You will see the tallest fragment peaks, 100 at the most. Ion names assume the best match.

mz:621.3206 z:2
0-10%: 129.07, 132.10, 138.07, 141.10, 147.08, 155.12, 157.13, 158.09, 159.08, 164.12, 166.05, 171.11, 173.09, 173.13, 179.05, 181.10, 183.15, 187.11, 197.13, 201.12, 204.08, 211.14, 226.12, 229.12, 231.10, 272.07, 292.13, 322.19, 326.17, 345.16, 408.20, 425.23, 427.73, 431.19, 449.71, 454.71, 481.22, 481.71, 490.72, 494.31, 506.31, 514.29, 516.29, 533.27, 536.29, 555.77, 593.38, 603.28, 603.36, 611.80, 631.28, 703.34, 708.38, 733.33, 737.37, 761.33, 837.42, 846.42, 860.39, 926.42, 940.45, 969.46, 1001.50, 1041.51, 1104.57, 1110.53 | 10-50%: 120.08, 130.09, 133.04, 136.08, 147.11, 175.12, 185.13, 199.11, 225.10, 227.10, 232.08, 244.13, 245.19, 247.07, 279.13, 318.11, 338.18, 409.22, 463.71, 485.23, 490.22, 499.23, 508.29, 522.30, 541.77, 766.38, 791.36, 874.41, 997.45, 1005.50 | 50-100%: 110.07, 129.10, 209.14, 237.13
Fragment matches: 110.07: Imm-H | 132.10: y1+ | 133.04: Imm-C(cam) | 209.14: a2+ | 237.13: b2+ | 245.19: y2+ | 345.16: int(C(cam)AL) | 408.20: b4+ | 454.71: b8-H2O++ | 463.71: b8++ | 490.22: b9-H2O++ | 490.72: b9-NH3++ | 499.23: b9++ | 536.29: b5+ | 555.77: b10++ | 766.38: b7+ | 926.42: b8+ | 969.46: a9+ | 997.45: b9+ | 1005.50: y9+ | 1104.57: y10+ | 1110.53: b10+
Likeliest peptide: HVGNKTEC(cam)ALL, probability 99%
Modifications: carbamidomethylation on C8
Formula: C52H88N16O17S
Intensity explained: 35%
Bonds covered: 8 of 10
Precursor neutral mass: 1240.627 Da
Specificity: one end was not made by the enzyme
Stretches of unproven order: G3-N4, T6-E7

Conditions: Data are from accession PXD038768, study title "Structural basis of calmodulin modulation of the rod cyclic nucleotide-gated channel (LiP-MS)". Sample source (organism): Bos taurus. Recorded for this sample: material: rod outer segment membranes. Enzymatic digestion was performed using trypsin. Setup: Orbitrap Exploris 480, HCD.